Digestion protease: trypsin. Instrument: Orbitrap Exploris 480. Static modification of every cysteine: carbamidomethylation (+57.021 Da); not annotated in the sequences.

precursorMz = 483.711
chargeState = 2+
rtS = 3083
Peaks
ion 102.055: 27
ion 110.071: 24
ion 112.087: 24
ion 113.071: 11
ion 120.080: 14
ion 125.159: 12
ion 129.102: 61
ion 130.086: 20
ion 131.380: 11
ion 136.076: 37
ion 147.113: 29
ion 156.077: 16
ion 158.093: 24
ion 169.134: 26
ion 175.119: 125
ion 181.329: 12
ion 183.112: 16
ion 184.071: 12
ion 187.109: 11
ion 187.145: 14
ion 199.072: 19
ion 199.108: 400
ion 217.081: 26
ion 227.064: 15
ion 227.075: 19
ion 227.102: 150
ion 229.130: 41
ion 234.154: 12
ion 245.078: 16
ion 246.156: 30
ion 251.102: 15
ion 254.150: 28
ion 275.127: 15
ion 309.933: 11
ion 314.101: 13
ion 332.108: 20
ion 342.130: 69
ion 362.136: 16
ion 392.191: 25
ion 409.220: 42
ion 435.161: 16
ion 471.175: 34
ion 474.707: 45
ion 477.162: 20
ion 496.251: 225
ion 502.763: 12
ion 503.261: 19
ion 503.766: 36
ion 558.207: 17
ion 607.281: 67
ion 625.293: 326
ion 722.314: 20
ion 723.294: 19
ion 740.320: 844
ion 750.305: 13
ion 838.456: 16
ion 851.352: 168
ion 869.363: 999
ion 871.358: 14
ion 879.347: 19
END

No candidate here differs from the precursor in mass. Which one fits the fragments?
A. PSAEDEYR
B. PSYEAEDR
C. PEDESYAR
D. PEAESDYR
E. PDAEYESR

Option C. Series b and y, matched ions: 2 for A, 2 for B, 11 for C, 4 for D and 2 for E.

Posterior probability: 0.99
Assignments: 102.055 imm E | 112.087 imm R-17 | 136.076 imm Y | 158.093 y1-17 | 175.119 y1 | 199.072 int. ES-18 | 199.108 a2 | 217.081 int. ES | 227.064 int. ED-18 | 227.102 b2 | 229.130 y2-17 | 245.078 int. ED | 246.156 y2 | 251.102 int. SY | 332.108 int. DES | 342.130 b3 | 392.191 y3-17 | 409.220 y3 | 471.175 b4 | 474.707 parent-18^2 | 496.251 y4 | 558.207 b5 | 607.281 y5-18 | 625.293 y5 | 722.314 y6-18 | 723.294 y6-17 | 740.320 y6 | 851.352 y7-18 | 869.363 y7